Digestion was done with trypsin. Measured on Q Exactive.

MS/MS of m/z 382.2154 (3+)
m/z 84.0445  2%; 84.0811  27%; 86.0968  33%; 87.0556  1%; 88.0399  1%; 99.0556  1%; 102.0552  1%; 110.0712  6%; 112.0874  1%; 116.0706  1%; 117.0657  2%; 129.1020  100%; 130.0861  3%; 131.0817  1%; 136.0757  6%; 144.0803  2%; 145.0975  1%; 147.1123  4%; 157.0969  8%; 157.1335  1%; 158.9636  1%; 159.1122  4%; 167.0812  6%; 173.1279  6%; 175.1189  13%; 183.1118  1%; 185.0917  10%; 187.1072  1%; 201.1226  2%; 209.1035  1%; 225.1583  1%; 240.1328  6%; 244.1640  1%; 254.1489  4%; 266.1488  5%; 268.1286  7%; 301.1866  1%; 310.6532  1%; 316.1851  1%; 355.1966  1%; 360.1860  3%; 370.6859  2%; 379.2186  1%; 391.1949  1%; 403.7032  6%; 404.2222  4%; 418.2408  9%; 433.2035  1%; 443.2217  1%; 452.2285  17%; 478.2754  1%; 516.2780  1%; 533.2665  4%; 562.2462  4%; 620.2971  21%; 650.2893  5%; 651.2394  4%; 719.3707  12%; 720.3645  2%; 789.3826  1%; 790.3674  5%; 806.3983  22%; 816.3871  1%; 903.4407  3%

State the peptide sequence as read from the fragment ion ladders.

Neutral mass 1143.624 Da (precursor m/z 382.2154, 3+).

Start at 19.018 (water plus a proton) and follow the y series from the C-terminus:
y1 175.1189: +156.1011 = R
y3 418.2408: +243.1219 = a gap consistent with D + K, or R + S
y4 533.2665: +115.0257 = D
y5 620.2971: +87.0306 = S
y6 719.3707: +99.0736 = V
y7 806.3983: +87.0276 = S
y8 903.4407: +97.0424 = P
Delta (MH+ - last y): 241.19 = a gap consistent with K + L/I

Combined: [241.19 Da]PSVSD[243.1219 Da]R. These steps give only the mass of each gap.

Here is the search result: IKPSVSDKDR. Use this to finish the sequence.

241.19 = IK (calculated 241.179)
243.1219 = KD (calculated 243.122)
Calculated mass 1143.625 Da; observed 1143.624 Da.

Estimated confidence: 0.99
Ions assigned:
| m/z | ion |
|---|---|
| 84.0811 | immonium K-NH3 |
| 86.0968 | immonium L/I |
| 88.0399 | immonium D |
| 112.0874 | immonium R-NH3 |
| 175.1189 | y1 |
| 225.1583 | b2-NH3 |
| 310.6532 | y5 2+ |
| 355.1966 | b7-H2O 2+ |
| 360.1860 | y6 2+ |
| 403.7032 | y7 2+ |
| 418.2408 | y3 |
| 443.2217 | y8-H2O 2+ |
| 452.2285 | y8 2+ |
| 516.2780 | y9 2+ |
| 533.2665 | y4 |
| 620.2971 | y5 |
| 719.3707 | y6 |
| 806.3983 | y7 |
| 903.4407 | y8 |